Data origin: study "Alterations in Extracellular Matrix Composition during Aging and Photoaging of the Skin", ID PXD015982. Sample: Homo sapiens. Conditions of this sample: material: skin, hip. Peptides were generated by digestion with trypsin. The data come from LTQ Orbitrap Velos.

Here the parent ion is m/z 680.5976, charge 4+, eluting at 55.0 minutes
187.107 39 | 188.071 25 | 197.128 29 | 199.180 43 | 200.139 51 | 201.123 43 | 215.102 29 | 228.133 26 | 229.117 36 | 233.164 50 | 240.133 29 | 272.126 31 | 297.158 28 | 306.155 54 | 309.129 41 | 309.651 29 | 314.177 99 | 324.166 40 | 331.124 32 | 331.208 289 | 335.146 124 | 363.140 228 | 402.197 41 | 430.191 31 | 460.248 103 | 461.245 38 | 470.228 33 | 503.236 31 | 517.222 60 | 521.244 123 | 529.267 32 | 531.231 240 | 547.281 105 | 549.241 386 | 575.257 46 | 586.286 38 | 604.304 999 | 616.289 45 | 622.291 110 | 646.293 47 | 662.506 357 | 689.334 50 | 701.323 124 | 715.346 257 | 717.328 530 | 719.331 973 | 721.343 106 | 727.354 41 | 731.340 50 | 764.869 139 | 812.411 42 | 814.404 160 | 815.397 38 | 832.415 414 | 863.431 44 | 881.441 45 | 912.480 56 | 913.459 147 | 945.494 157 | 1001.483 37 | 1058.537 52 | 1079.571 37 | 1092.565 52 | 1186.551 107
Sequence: SVHN[Ammonia-loss]GAPAPVSGEKDVVFLLDGSEGVR
Confidence: 0.70
Measured neutral mass: 2718.361 Da
Marked peaks: y3 (331.208), y4 (460.248), y5 (547.281), y6 (604.304), y7 (719.331), y8 (832.415), y9 (945.494), y10 (1092.565), b2 (187.107), b3 (324.166), b6 (549.241), b7 (646.293), b8 (717.328), b10 (913.459), b13 (1186.551), b15^2 (715.346), b16^2 (764.869), b17^2 (814.404), b21^2 (1058.537), y3-NH3 (314.177), y5-H2O (529.267), y6-H2O (586.286), y7-H2O (701.323), y8-NH3 (815.397), b3-H2O (306.155), b6-H2O (531.231), a6 (521.244), a8 (689.334), int(PV) (197.128), int(LD-CO) (201.123), int(DV) (215.102), int(LD) (229.117), int(APA) (240.133), int(GAPA) (297.158), int(GSEG) (331.124), int(HN[Ammonia-loss]GA) (363.140), int(SGEK) (402.197), int(GEKD) (430.191)